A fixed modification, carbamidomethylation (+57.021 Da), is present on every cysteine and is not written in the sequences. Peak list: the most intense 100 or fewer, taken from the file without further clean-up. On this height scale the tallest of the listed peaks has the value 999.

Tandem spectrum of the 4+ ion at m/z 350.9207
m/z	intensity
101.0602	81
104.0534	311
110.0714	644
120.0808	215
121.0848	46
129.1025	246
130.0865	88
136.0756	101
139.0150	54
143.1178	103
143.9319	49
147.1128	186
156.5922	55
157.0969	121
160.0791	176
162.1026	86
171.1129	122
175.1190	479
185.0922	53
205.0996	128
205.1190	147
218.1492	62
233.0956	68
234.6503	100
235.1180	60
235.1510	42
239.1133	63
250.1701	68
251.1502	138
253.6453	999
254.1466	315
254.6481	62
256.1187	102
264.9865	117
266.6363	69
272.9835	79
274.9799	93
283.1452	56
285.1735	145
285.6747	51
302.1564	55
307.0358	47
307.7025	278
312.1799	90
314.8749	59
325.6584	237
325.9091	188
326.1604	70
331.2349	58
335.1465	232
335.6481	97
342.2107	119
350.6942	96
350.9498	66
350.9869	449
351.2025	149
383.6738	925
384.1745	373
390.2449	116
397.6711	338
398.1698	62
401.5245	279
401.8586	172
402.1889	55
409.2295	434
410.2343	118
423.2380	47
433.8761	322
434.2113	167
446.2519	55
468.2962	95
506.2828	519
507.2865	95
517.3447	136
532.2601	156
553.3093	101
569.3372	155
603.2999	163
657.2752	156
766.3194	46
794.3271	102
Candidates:
  TPGRECGHPPHR (98%)
Modifications: only the fixed ones; Formula: C57H89N23O17S; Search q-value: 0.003; Protein: Alpha-2-HS-glycoprotein 1 (ahsg1, A0A1S3KKE9); Neutral mass: 1399.654 Da
Explained peaks: y1+ +R = 175.1190, y2+ +H = 312.1799, y2++ = 156.5922, y3+ +P = 409.2295, y3++ = 205.1190, y4+ +P = 506.2828, y4++ = 253.6453, y10+++ = 401.5245, y11+++ +P = 433.8761, y11++++ = 325.6584, a2+ = 171.1129, internal PGRECG = 657.2752, immonium H = 110.0714, y4++ isotope = 254.1466, y4++ 2nd isotope = 254.6481, y11++++ isotope = 325.9091, y11++++ 2nd isotope = 326.1604, y10+++ isotope = 401.8586, y10+++ 2nd isotope = 402.1889, y3+ isotope = 410.2343, y11+++ isotope = 434.2113, y4+ isotope = 507.2865

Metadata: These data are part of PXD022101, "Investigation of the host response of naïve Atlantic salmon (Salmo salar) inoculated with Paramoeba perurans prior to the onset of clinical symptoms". Species of origin: Salmo salar. The proteins underwent trypsin digestion. Instrument used: Q Exactive. Fragmentation used: HCD.